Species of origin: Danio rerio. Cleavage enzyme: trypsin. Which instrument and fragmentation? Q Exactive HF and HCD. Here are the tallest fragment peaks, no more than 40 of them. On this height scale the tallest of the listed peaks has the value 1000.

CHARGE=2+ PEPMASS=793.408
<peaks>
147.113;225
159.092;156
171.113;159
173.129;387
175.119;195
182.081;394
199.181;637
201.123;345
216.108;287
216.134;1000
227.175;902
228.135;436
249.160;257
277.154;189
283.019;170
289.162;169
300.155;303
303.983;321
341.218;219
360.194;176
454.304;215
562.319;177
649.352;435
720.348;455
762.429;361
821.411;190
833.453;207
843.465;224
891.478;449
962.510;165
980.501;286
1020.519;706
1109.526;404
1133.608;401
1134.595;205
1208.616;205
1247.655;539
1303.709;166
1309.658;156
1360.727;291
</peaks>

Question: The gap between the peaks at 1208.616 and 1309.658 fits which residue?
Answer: The observed gap, 101.042, agrees with the residue mass of threonine (T), 101.048.

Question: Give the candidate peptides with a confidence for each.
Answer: LYTVEFLSNMVGGR
Reliability: 0.99
Close rivals: none

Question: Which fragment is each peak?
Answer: y1 175.119 | a2 249.160 | b2 277.154 | y3 289.162 | b3-18 360.194 | y7 720.348 | y9 980.501 | y11 1208.616 | y12 1309.658

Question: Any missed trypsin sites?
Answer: The peptide contains none.

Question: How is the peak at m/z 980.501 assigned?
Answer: Ion y9 is the peak at m/z 980.501: the last 9 residues (FLSNMVGGR), charge 1+.

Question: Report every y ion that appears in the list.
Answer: y1, y3, y7, y9, y11 and y12.